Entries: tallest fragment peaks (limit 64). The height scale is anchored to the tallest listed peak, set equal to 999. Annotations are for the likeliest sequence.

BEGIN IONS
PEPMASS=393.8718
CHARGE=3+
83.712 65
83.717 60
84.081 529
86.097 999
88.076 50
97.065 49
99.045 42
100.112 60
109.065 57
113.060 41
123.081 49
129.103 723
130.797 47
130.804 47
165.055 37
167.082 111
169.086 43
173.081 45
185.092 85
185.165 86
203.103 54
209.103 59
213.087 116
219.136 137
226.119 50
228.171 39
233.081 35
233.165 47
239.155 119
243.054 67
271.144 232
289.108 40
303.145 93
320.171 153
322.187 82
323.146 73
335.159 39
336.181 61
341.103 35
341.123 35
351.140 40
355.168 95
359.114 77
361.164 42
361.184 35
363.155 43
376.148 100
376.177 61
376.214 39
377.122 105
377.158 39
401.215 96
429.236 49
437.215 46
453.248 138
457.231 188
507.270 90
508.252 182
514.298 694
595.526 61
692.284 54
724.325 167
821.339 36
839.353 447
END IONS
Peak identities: 322.187 y(2); 437.215 y(3); 508.252 y(4); 724.325 y(6); 839.353 y(7); 821.339 y(7)-H2O; 185.165 a(2); 84.081 imm. K-NH3; 86.097 imm. L/I
Assignment: IVKDSEADRF
Confidence: 0.99
Not ruled out: nothing close
PTMs: none
Calculated monoisotopic mass: 1178.5932 Da
Error: +0.4 ppm
Explained intensity: 33%
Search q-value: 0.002
Protein match: Nuclear pore membrane glycoprotein 210 (NUP210, Q8TEM1)
Measured neutral mass: 1178.594 Da
Order taken from the database: I1-K3, S5-E6, R9-F10

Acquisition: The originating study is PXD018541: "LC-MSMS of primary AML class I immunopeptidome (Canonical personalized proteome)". This sample is of Homo sapiens origin. Sample details: material: leukemic blasts; clinical group: acute myeloid leukemia; extract: MHC class I peptides. Sample preparation did not include digestion with a protease. Acquisition instrument: Q Exactive HF.